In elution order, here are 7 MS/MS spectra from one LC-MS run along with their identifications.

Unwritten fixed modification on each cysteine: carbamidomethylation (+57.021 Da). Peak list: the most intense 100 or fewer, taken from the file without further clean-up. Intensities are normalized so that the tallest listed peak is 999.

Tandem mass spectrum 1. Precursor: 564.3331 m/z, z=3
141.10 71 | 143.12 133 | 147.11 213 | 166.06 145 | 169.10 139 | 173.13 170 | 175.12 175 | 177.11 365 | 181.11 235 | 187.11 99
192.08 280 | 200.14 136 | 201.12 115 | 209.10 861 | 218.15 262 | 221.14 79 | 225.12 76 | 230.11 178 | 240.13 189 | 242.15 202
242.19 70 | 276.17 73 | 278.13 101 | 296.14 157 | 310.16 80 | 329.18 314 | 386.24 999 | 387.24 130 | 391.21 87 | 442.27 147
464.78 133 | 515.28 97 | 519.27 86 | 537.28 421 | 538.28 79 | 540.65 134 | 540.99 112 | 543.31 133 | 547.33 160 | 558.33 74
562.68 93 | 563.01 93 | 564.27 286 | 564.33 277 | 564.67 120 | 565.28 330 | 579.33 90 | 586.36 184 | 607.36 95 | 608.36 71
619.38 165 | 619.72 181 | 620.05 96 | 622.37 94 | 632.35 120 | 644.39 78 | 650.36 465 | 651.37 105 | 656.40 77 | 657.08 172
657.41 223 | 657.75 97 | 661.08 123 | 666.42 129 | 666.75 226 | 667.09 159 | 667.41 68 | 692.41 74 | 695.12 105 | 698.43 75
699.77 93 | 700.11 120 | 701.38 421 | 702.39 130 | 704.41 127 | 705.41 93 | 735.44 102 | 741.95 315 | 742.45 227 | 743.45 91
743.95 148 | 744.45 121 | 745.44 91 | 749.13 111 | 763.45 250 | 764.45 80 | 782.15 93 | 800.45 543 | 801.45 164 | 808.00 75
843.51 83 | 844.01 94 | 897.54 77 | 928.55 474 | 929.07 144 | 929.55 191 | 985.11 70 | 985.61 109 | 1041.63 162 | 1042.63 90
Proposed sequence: AHSIQIIKVDSIPAAK
Est. probability: 99%
Organism: Drosophila melanogaster
Peak identities:
* 141.10 = PA-CO internal
* 147.11 = y1
* 169.10 = PA internal
* 181.11 = a2
* 200.14 = y2-H2O
* 201.12 = y2-NH3
* 209.10 = b2
* 218.15 = y2
* 240.13 = PAA internal
* 242.15 = IQ internal
* 242.19 = IK internal
* 278.13 = b3-H2O
* 296.14 = b3
* 329.18 = SIQ internal
* 386.24 = y4
* 387.24 = y4 isotope
* 391.21 = b4-H2O
* 442.27 = SIQI internal
* 464.78 = y9^2
* 519.27 = b5-H2O
* 537.28 = b5
* 538.28 = b5 isotope
* 540.65 = y15^3
* 540.99 = y15^3 isotope
* 558.33 = parent-H2O^3
* 564.33 = parent^3
* 564.67 = parent^3 isotope
* 586.36 = y6
* 622.37 = a6
* 632.35 = b6-H2O
* 650.36 = b6
* 651.37 = b6 isotope
* 698.43 = y13^2
* 701.38 = y7
* 702.39 = y7 isotope
* 741.95 = y14^2
* 742.45 = y14^2 isotope
* 745.44 = b7-H2O
* 763.45 = b7
* 764.45 = b7 isotope
* 800.45 = y8
* 801.45 = y8 isotope
* 928.55 = y9
* 929.55 = y9 isotope
* 1041.63 = y10
* 1042.63 = y10 isotope

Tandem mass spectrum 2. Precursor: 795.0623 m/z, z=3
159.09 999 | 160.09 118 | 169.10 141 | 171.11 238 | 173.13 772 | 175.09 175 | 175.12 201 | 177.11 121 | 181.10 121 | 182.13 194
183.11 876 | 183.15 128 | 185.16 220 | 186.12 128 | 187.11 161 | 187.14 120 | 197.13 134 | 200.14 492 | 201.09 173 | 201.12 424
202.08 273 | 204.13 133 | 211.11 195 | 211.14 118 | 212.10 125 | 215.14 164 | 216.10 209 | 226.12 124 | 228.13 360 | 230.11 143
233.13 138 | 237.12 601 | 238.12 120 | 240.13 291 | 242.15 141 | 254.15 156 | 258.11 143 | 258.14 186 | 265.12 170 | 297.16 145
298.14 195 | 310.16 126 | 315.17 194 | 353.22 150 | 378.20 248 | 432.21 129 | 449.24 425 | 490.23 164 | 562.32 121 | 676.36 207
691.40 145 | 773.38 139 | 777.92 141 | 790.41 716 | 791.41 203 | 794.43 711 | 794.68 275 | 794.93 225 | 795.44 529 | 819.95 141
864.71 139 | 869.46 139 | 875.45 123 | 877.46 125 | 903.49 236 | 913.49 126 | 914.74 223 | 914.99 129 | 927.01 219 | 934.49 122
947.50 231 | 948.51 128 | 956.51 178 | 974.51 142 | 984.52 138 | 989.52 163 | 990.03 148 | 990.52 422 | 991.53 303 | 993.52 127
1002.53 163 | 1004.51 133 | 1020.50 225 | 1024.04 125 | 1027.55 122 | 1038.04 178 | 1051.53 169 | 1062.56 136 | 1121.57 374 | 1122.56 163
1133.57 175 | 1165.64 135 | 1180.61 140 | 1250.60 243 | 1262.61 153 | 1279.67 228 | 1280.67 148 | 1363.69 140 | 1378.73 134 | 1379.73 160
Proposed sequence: TYQNQAKWLEMSINNIASSGK
Est. probability: 99%
Organism: Drosophila melanogaster
Peak identities:
* 159.09 = immonium W
* 160.09 = immonium W isotope
* 186.12 = y2-H2O
* 187.11 = y2-NH3
* 204.13 = y2
* 237.12 = a2
* 265.12 = b2
* 297.16 = SIN-H2O internal
* 315.17 = SIN internal
* 378.20 = y4
* 432.21 = y5-NH3
* 449.24 = y5
* 562.32 = y6
* 676.36 = y7
* 773.38 = y8-NH3
* 790.41 = y8
* 791.41 = y8 isotope
* 903.49 = y9
* 990.52 = y10
* 991.53 = y10 isotope
* 1020.50 = b8
* 1051.53 = y19-NH3^2
* 1121.57 = y11
* 1133.57 = b9
* 1250.60 = y12
* 1262.61 = b10
* 1363.69 = y13

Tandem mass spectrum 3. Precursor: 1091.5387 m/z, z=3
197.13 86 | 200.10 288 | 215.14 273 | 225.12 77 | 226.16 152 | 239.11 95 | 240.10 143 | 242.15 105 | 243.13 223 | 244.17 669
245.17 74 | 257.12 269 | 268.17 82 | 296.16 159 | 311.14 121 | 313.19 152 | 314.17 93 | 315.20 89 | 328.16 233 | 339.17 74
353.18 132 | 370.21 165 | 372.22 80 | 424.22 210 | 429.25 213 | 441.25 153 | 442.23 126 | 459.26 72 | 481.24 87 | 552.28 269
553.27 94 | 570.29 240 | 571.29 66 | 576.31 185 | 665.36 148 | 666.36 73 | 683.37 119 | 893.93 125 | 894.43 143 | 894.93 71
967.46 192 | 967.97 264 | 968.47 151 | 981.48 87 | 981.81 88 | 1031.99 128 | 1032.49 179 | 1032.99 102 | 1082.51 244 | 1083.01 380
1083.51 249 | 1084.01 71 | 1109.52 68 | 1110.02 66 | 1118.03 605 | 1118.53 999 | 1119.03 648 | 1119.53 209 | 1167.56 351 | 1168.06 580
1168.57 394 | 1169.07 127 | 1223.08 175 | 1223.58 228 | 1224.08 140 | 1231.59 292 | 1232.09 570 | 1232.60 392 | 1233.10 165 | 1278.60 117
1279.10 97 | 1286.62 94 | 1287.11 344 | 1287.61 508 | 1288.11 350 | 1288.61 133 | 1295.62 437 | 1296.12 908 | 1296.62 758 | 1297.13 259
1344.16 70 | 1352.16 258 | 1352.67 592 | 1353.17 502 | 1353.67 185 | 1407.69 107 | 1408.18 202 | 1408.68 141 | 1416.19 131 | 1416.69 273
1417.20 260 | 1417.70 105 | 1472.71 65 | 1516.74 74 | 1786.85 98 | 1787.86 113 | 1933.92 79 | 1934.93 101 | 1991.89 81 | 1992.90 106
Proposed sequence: ELAQQIQQVATEFGSSSYVRNTCVFGGAPK
Est. probability: 99%
Peak identities:
* 200.10 = AQ internal
* 215.14 = a2
* 225.12 = b2-H2O
* 226.16 = y2-H2O
* 242.15 = QI internal
* 243.13 = b2
* 244.17 = y2
* 245.17 = y2 isotope
* 257.12 = QQ internal
* 296.16 = b3-H2O
* 313.19 = LAQ internal
* 314.17 = b3
* 315.20 = y3
* 328.16 = AQQ internal
* 370.21 = QQI internal
* 372.22 = y4
* 424.22 = b4-H2O
* 429.25 = y5
* 441.25 = LAQQ internal
* 442.23 = b4
* 552.28 = b5-H2O
* 570.29 = b5
* 571.29 = b5 isotope
* 576.31 = y6
* 665.36 = b6-H2O
* 683.37 = b6
* 893.93 = y17^2
* 894.43 = y17^2 isotope
* 894.93 = y17^2 2nd isotope
* 967.46 = y18^2
* 967.97 = y18^2 isotope
* 968.47 = y18^2 2nd isotope
* 1031.99 = y19^2
* 1032.49 = y10-H2O
* 1082.51 = y20^2
* 1083.01 = y20^2 isotope
* 1083.51 = y20^2 2nd isotope
* 1084.01 = y20^2 3rd isotope
* 1109.52 = y21-NH3^2
* 1110.02 = y21-NH3^2 isotope
* 1118.03 = y21^2
* 1118.53 = y21^2 isotope
* 1119.03 = y21^2 2nd isotope
* 1119.53 = y21^2 3rd isotope
* 1167.56 = y22^2
* 1168.06 = y22^2 isotope
* 1168.57 = y22^2 2nd isotope
* 1169.07 = y22^2 3rd isotope
* 1223.08 = y23-NH3^2
* 1223.58 = y23-NH3^2 isotope
* 1224.08 = y23-NH3^2 2nd isotope
* 1231.59 = y23^2
* 1232.09 = y23^2 isotope
* 1232.60 = y23^2 2nd isotope
* 1233.10 = y23^2 3rd isotope
* 1286.62 = y24-H2O^2
* 1287.11 = y24-NH3^2
* 1287.61 = y24-NH3^2 isotope
* 1288.11 = y24-NH3^2 2nd isotope
* 1288.61 = y24-NH3^2 3rd isotope
* 1295.62 = y24^2
* 1296.12 = y24^2 isotope
* 1296.62 = y24^2 2nd isotope
* 1297.13 = y24^2 3rd isotope
* 1352.16 = y25^2
* 1352.67 = y25^2 isotope
* 1353.17 = y25^2 2nd isotope
* 1353.67 = y25^2 3rd isotope
* 1407.69 = y26-NH3^2
* 1408.18 = y26-NH3^2 isotope
* 1408.68 = y26-NH3^2 2nd isotope
* 1416.19 = y26^2
* 1416.69 = y26^2 isotope
* 1417.20 = y26^2 2nd isotope
* 1417.70 = y26^2 3rd isotope
* 1786.85 = y17
* 1787.86 = y17 isotope
* 1933.92 = y18
* 1934.93 = y18 isotope

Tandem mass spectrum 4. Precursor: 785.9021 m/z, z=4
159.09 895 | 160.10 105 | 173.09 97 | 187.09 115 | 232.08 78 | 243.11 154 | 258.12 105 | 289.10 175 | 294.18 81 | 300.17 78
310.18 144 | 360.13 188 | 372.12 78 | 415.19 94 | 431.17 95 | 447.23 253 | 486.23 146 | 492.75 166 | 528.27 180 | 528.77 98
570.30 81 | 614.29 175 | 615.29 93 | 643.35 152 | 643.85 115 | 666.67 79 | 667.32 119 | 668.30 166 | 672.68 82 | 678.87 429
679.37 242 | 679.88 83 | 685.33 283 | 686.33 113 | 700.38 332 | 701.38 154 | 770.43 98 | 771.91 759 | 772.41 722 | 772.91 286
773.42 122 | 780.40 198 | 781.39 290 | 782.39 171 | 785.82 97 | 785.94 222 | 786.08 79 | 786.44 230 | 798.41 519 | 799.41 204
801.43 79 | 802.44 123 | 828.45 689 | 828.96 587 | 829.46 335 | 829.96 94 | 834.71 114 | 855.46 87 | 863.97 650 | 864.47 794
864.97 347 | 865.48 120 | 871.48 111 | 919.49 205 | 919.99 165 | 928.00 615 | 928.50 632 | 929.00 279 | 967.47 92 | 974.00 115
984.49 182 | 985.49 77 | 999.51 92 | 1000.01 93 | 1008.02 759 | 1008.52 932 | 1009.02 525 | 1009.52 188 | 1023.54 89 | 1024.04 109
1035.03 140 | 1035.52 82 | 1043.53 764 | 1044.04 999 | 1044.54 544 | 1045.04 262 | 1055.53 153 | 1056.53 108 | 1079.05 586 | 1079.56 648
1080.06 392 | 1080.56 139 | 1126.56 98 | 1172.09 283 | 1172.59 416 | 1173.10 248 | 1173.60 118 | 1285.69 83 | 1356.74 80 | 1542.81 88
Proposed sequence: TANQAQALWAACQALWASVRAATPGVHYK
Est. probability: 99%
Organism: Drosophila melanogaster
Peak identities:
* 159.09 = immonium W
* 160.10 = immonium W isotope
* 173.09 = b2
* 232.08 = AC internal
* 243.11 = NQ internal
* 258.12 = WA internal
* 289.10 = CQ internal
* 300.17 = LW internal
* 310.18 = y2
* 360.13 = ACQ internal
* 415.19 = b4
* 431.17 = AACQ internal
* 447.23 = y3
* 486.23 = b5
* 614.29 = b6
* 615.29 = b6 isotope
* 643.35 = y12^2
* 643.85 = y12^2 isotope
* 667.32 = b7-H2O
* 668.30 = b7-NH3
* 678.87 = y13^2
* 679.37 = y13^2 isotope
* 679.88 = y13^2 2nd isotope
* 685.33 = b7
* 686.33 = b7 isotope
* 700.38 = y6
* 701.38 = y6 isotope
* 771.91 = y14^2
* 772.41 = y14^2 isotope
* 772.91 = y14^2 2nd isotope
* 773.42 = y14^2 3rd isotope
* 780.40 = b8-H2O
* 798.41 = b8
* 799.41 = b8 isotope
* 801.43 = y7
* 828.45 = y15^2
* 828.96 = y15^2 isotope
* 829.46 = y15^2 2nd isotope
* 829.96 = y15^2 3rd isotope
* 855.46 = y16-NH3^2
* 863.97 = y16^2
* 864.47 = y16^2 isotope
* 864.97 = y16^2 2nd isotope
* 865.48 = y16^2 3rd isotope
* 919.49 = y17-NH3^2
* 919.99 = y17-NH3^2 isotope
* 928.00 = y17^2
* 928.50 = y17^2 isotope
* 929.00 = y17^2 2nd isotope
* 967.47 = b9-NH3
* 984.49 = b9
* 985.49 = b9 isotope
* 999.51 = y18-NH3^2
* 1000.01 = y18-NH3^2 isotope
* 1008.02 = y18^2
* 1008.52 = y18^2 isotope
* 1009.02 = y18^2 2nd isotope
* 1009.52 = y18^2 3rd isotope
* 1035.03 = y19-NH3^2
* 1035.52 = y19-NH3^2 isotope
* 1043.53 = y19^2
* 1044.04 = y19^2 isotope
* 1044.54 = y19^2 2nd isotope
* 1045.04 = y19^2 3rd isotope
* 1055.53 = b10
* 1056.53 = b10 isotope
* 1079.05 = y20^2
* 1079.56 = y20^2 isotope
* 1080.06 = y20^2 2nd isotope
* 1080.56 = y20^2 3rd isotope
* 1126.56 = b11
* 1172.09 = y21^2
* 1172.59 = y21^2 isotope
* 1173.10 = y21^2 2nd isotope
* 1173.60 = y21^2 3rd isotope
* 1285.69 = y12
* 1356.74 = y13
* 1542.81 = y14

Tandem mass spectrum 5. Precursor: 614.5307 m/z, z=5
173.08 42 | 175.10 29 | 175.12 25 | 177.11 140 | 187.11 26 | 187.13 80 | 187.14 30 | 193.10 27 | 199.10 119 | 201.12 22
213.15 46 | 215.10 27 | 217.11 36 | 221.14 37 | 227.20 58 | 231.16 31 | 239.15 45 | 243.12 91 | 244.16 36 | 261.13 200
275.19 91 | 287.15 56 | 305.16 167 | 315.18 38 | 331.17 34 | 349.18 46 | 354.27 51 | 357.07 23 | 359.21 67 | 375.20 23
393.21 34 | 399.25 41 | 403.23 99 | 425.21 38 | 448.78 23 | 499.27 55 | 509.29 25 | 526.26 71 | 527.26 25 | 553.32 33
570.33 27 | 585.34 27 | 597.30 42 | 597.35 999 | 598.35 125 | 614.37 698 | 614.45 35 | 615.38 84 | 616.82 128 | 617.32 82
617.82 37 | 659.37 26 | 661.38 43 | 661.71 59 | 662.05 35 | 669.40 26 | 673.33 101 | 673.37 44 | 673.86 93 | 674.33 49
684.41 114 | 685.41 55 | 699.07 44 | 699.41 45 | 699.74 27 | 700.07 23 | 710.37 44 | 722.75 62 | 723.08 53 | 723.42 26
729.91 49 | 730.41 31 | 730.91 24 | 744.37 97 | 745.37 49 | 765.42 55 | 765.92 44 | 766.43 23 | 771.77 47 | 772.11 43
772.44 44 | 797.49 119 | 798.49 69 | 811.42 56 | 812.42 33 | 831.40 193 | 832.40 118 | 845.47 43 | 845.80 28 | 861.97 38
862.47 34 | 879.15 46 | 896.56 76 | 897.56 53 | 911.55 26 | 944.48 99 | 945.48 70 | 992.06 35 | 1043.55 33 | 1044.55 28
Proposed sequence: VDGYTGYFALCAAIKRAIKEGVDVINPK
Est. probability: 90%
Organism: Drosophila melanogaster
Peak identities:
* 187.11 = a2
* 215.10 = b2
* 244.16 = y2
* 597.35 = y11-H2O^2
* 661.38 = y18^3
* 661.71 = y18^3 isotope
* 662.05 = y18^3 2nd isotope
* 699.07 = y19^3
* 699.41 = y19^3 isotope
* 699.74 = y19^3 2nd isotope
* 700.07 = y19^3 3rd isotope
* 722.75 = y20^3
* 723.08 = y20^3 isotope
* 723.42 = y20^3 2nd isotope
* 771.77 = y21^3
* 772.11 = y21^3 isotope
* 772.44 = y21^3 2nd isotope
* 911.55 = y17^2
Another precursor seems to contribute: KVPPYVLVLSAFTSYR (3+, m/z 614.02): y1 175.12, y3 425.21, y4 526.26, b5 585.34, y5 673.33, b6 684.41, y6 744.37, b7 797.49, y7 831.40, b8 896.56, y8 944.48, y9 1043.55

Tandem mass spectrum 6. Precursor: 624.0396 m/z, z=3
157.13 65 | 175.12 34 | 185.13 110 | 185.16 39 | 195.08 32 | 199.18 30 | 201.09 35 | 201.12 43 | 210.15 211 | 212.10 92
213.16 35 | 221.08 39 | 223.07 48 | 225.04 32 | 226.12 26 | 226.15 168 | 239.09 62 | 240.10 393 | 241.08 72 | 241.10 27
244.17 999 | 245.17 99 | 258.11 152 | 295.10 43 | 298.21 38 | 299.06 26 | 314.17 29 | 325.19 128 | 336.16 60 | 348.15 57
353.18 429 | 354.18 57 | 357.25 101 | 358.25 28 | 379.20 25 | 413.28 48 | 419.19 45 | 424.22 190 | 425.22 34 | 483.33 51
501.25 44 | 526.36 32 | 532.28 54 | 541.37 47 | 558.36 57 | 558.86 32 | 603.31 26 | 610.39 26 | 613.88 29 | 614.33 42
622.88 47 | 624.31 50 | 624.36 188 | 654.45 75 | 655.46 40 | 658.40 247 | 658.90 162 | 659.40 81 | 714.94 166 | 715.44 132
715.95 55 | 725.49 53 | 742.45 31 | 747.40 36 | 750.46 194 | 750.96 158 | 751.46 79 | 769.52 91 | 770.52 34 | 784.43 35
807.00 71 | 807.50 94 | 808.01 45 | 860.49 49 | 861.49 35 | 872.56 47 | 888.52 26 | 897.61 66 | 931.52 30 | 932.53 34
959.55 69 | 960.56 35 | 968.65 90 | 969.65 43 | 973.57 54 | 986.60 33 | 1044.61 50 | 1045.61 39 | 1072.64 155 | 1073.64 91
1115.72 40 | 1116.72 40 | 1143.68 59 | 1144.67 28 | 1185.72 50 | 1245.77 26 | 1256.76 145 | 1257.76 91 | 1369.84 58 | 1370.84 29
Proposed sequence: EQLAIAEFAKSLLVIPK
Est. probability: 99%
Organism: Drosophila melanogaster
Peak identities:
* 157.13 = LA-CO internal
* 185.13 = LA internal
* 185.16 = LV-CO internal
* 201.09 = AE internal
* 201.12 = SL internal
* 213.16 = LV internal
* 226.15 = y2-H2O
* 240.10 = b2-H2O
* 241.08 = b2-NH3
* 241.10 = b2-H2O isotope
* 244.17 = y2
* 245.17 = y2 isotope
* 258.11 = b2
* 298.21 = LAI internal
* 314.17 = IAE internal
* 348.15 = AEF internal
* 353.18 = b3-H2O
* 354.18 = b3-H2O isotope
* 357.25 = y3
* 358.25 = y3 isotope
* 413.28 = SLLV internal
* 419.19 = AEFA internal
* 424.22 = b4-H2O
* 425.22 = b4-H2O isotope
* 558.36 = y10^2
* 558.86 = y10^2 isotope
* 613.88 = y11-H2O^2
* 658.40 = y12^2
* 658.90 = y12^2 isotope
* 659.40 = y12^2 2nd isotope
* 714.94 = y13^2
* 715.44 = y13^2 isotope
* 715.95 = y13^2 2nd isotope
* 750.46 = y14^2
* 750.96 = y14^2 isotope
* 751.46 = y14^2 2nd isotope
* 769.52 = y7
* 770.52 = y7 isotope
* 807.00 = y15^2
* 807.50 = y15^2 isotope
* 808.01 = y15^2 2nd isotope
* 897.61 = y8
* 968.65 = y9
* 969.65 = y9 isotope
* 1115.72 = y10
* 1116.72 = y10 isotope

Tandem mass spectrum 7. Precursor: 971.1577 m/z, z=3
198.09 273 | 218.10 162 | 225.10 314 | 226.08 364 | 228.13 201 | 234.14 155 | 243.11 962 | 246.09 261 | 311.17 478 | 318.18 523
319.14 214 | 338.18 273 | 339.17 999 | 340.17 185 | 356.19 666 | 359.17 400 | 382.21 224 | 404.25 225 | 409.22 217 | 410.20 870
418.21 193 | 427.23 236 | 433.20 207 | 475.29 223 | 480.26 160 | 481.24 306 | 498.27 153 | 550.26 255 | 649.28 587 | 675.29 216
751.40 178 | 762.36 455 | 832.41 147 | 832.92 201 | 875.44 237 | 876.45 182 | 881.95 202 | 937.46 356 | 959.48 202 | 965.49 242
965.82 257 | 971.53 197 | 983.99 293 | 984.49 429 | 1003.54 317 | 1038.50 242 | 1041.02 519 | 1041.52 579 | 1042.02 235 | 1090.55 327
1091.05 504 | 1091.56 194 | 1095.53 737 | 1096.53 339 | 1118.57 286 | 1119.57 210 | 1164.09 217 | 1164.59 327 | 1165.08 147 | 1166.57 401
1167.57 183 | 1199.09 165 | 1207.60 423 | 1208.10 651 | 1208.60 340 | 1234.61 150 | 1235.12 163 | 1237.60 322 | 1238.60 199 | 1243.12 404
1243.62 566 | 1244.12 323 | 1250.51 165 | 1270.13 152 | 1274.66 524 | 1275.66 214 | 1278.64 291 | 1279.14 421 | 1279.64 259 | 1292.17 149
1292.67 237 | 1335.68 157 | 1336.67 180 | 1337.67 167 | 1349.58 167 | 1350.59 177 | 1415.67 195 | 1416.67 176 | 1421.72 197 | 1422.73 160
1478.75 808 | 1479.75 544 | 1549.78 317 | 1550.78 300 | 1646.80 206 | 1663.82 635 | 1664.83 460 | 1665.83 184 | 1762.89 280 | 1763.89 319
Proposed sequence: QNLAASFVNGFVNAGFGVDKLLSEDGNK
Est. probability: 99%
Organism: Drosophila melanogaster
Peak identities:
* 225.10 = b2-H2O
* 226.08 = b2-NH3
* 228.13 = NL internal
* 243.11 = b2
* 318.18 = y3
* 319.14 = NGF internal
* 338.18 = b3-H2O
* 339.17 = b3-NH3
* 340.17 = b3-NH3 isotope
* 356.19 = b3
* 409.22 = b4-H2O
* 410.20 = b4-NH3
* 418.21 = FVNG internal
* 427.23 = b4
* 433.20 = y4
* 480.26 = b5-H2O
* 481.24 = b5-NH3
* 498.27 = b5
* 649.28 = y6
* 762.36 = y7
* 832.41 = y16^2
* 832.92 = y16^2 isotope
* 875.44 = y8
* 876.45 = y8 isotope
* 881.95 = y17^2
* 965.49 = parent-NH3^3
* 965.82 = parent-NH3^3 isotope
* 983.99 = y19^2
* 984.49 = b10-H2O
* 1003.54 = y9
* 1041.02 = y20^2
* 1041.52 = y20^2 isotope
* 1042.02 = y20^2 2nd isotope
* 1090.55 = y21^2
* 1091.05 = y21^2 isotope
* 1091.56 = y21^2 2nd isotope
* 1118.57 = y10
* 1119.57 = y10 isotope
* 1164.09 = y22^2
* 1164.59 = y22^2 isotope
* 1165.08 = y22^2 2nd isotope
* 1199.09 = y23-NH3^2
* 1207.60 = y23^2
* 1208.10 = y23^2 isotope
* 1208.60 = y23^2 2nd isotope
* 1234.61 = y24-NH3^2
* 1235.12 = y24-NH3^2 isotope
* 1243.12 = y24^2
* 1243.62 = y24^2 isotope
* 1244.12 = y24^2 2nd isotope
* 1270.13 = y25-NH3^2
* 1274.66 = y12
* 1275.66 = y12 isotope
* 1278.64 = y25^2
* 1279.14 = y25^2 isotope
* 1279.64 = y25^2 2nd isotope
* 1421.72 = y13
* 1422.73 = y13 isotope
* 1478.75 = y14
* 1479.75 = y14 isotope
* 1549.78 = y15
* 1550.78 = y15 isotope
* 1646.80 = y16-NH3
* 1663.82 = y16
* 1664.83 = y16 isotope
* 1665.83 = y16 2nd isotope
* 1762.89 = y17
* 1763.89 = y17 isotope
Another precursor seems to contribute: NMITGTSQADCAVLIVAAGTGEFEAGISK (3+, m/z 971.15): y2 234.14, b2 246.09, b3 359.17, y4 404.25, y5 475.29, y7 751.40, y9 937.46, y10 1038.50, y11 1095.53, y12 1166.57, y13 1237.60, b12 1250.51, y14 1336.67, b13 1349.58

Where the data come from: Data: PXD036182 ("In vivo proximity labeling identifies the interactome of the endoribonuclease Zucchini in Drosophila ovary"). Derived from Drosophila melanogaster. Conditions of this sample: material: ovary; genotype: transgenic Zucchini-TurboID; treatment: bait: Zucchini-TurboID; extract: streptavidin-enriched biotinylated peptides. Enzyme: trypsin. Instrument = Orbitrap Eclipse; fragmentation = HCD.